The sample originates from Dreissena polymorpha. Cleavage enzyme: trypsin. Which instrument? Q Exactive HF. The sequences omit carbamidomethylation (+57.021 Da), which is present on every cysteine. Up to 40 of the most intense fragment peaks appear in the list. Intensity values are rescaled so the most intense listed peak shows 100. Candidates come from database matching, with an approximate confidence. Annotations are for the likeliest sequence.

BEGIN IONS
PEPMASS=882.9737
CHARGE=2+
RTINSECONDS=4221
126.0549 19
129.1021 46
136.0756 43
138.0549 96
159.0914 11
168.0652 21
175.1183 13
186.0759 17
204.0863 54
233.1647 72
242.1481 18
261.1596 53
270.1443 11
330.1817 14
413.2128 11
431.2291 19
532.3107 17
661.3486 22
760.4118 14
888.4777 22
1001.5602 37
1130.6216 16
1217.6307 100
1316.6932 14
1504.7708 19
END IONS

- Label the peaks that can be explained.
  532.3107 y5 | 661.3486 y6 +E | 760.4118 y7 +V | 888.4777 y8 +Q | 1001.5602 y9 +I | 1130.6216 y10 +E | 1217.6307 y11 +S | 1316.6932 y12 +V | 1504.7708 y14 +ST | 261.1596 b2 +LF | 129.1021 y1-H2O | 330.1817 b3-H2O | 431.2291 b4-H2O | 233.1647 a2 | 242.1481 internal-IQ

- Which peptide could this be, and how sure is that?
  LFSTVSEIQVENSALK
Confidence: confident, 99%

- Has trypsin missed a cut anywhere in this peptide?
  It has none.

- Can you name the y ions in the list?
  y5, y6, y7, y8, y9, y10, y11, y12 and y14.